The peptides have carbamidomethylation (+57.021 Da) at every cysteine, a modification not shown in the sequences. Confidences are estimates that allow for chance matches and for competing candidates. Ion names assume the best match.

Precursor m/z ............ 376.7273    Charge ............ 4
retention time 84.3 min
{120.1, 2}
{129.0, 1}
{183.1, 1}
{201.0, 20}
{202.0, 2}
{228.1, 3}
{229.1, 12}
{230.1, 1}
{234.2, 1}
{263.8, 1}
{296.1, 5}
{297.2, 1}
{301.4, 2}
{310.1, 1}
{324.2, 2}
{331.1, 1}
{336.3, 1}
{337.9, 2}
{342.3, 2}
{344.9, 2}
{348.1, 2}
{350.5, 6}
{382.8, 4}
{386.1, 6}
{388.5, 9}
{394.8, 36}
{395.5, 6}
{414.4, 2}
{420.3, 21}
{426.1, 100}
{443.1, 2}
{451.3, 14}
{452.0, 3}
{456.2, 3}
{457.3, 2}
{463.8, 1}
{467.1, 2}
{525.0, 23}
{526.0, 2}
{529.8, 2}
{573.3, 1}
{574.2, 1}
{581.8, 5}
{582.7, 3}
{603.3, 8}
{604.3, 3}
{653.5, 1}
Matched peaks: 426.1 y11+++ | 394.8 y7++ | 525.0 y9++ | 420.3 y11-H2O+++ or y11-NH3+++ | 201.0 a2 | 451.3 y8++ or b8++ | 229.1 b2 | 388.5 y10+++ | 603.3 b5 or y5 | 581.8 y10++ | 456.2 b4
Assignment: DLINFLNAKLSKK
Certainty: firm, 99%
Elemental formula: C69H118N18O19
Backbone bonds with an ion: 4 of 12
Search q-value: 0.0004
Organism: Schizosaccharomyces pombe
Observed mass: 1502.880 Da
Residues whose order the peaks leave open: D1-L2, F5-L6, N7-K13

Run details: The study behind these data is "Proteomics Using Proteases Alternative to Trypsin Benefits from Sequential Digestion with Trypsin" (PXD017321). Organism of origin: Schizosaccharomyces pombe OY26. Recorded for this sample: strain: oy26; material: whole cell lysate; extract: in-gel digest with AspN. Protease used: Asp-N. Measured on LTQ Orbitrap Elite (CID). Fragment m/z values are accurate only to about 0.5.